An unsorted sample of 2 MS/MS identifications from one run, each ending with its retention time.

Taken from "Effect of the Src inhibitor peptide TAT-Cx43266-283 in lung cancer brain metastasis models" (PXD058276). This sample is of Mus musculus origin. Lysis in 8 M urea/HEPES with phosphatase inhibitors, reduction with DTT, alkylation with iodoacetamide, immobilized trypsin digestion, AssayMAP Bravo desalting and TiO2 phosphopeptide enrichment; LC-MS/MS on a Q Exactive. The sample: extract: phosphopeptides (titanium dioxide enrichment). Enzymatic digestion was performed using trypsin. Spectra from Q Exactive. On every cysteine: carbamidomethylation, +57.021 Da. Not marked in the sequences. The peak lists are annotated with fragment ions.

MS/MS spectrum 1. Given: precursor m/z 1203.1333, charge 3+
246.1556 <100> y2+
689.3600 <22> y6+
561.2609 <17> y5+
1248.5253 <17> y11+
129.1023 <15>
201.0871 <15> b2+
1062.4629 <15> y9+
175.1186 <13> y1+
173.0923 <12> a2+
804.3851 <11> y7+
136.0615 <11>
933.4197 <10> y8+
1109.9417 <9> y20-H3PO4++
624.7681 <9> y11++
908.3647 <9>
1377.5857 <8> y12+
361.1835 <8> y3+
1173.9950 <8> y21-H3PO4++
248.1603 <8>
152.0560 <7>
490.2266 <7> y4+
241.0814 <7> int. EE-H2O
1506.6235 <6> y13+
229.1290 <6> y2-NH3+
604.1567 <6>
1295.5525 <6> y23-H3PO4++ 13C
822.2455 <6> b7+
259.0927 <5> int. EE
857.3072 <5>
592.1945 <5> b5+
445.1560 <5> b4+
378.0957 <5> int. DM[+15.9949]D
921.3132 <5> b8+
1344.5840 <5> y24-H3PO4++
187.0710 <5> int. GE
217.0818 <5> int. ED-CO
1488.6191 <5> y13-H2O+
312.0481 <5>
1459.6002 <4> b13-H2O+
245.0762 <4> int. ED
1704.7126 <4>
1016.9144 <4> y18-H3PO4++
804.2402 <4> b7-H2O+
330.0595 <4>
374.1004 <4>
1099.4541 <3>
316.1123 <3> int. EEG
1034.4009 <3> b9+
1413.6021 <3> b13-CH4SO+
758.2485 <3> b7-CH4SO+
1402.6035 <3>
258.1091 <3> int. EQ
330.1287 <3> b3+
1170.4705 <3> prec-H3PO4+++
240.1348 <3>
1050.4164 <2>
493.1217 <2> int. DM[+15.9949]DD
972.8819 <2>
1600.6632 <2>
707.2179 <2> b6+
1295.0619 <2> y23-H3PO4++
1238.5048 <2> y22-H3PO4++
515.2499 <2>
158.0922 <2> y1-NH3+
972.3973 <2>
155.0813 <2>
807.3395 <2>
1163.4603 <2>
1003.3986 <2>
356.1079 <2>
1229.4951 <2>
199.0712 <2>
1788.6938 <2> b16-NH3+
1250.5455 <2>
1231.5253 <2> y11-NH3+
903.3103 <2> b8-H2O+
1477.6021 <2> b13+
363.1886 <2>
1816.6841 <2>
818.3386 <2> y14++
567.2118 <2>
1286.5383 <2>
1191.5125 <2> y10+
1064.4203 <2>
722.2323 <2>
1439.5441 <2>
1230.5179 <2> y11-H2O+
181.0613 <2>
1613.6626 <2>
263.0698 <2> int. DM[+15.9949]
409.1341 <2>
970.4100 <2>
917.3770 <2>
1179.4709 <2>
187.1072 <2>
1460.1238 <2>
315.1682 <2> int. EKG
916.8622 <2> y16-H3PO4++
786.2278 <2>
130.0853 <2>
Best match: AEEDM[+15.9949]DDVLEKGEAEQS[+79.9663]EEEGEEEDKAEDAR [near certain]
Retention time: 40.8 min

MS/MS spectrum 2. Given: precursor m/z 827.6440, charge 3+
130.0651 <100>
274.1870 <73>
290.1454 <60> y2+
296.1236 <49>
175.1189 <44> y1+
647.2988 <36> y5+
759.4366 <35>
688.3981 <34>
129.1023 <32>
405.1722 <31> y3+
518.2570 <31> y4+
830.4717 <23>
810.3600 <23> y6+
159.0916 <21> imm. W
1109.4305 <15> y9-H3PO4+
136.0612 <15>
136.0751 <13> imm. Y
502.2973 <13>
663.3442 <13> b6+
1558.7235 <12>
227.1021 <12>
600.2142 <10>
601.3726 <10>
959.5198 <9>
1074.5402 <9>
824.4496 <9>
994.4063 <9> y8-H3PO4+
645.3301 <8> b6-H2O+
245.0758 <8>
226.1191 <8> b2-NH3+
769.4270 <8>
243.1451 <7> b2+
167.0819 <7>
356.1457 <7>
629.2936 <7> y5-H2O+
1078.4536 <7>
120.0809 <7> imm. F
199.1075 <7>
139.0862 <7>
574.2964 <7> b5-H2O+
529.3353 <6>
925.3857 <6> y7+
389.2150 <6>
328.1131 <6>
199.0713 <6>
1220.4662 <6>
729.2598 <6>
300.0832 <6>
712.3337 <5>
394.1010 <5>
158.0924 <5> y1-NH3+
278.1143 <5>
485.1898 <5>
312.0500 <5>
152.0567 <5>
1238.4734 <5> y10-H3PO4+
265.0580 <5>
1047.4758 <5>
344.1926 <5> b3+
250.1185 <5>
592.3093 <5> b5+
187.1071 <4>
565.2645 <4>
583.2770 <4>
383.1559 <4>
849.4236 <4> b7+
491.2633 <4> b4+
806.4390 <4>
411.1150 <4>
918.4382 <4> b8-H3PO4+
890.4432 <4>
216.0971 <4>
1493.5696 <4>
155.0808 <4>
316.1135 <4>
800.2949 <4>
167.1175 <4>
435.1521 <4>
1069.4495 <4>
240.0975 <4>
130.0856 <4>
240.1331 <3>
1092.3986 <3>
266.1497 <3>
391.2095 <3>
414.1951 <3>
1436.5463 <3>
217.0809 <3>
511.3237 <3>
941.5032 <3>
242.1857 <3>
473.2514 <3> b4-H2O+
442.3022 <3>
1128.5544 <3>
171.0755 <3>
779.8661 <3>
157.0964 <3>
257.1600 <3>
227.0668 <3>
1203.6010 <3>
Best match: KNTFTAWS[+79.9663]EEDS[+79.9663]DYEIDDR [near certain]
Retention time: 59.1 min